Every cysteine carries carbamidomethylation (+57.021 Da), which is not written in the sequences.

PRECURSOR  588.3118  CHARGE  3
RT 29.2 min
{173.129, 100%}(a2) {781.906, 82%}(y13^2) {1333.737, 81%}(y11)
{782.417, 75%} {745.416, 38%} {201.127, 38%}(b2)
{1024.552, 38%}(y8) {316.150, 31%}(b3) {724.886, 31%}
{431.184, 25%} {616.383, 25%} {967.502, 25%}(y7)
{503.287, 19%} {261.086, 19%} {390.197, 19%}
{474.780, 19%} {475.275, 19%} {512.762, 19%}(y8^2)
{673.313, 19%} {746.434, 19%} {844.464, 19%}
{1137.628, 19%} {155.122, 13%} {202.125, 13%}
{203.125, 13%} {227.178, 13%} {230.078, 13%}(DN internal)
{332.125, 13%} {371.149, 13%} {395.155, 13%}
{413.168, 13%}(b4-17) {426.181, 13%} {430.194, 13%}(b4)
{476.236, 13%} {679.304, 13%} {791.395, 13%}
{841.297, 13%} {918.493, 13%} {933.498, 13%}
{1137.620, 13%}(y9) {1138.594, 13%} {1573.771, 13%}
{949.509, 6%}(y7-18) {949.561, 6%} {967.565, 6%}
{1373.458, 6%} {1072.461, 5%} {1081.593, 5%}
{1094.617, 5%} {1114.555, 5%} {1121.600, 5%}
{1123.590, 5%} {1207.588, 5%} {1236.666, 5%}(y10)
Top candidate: SLDNPVIGHLNWLER, 99%
Modifications: none
Backbone bonds with an ion: 7 of 14
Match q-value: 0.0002

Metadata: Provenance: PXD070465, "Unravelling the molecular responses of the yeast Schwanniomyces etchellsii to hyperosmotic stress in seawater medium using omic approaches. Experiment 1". Recorded for this sample: organism: Schwanniomyces etchellsii; strain: CECT 11406; material: yeast cells. Cleavage enzyme: trypsin. Run on TripleTOF 6600+.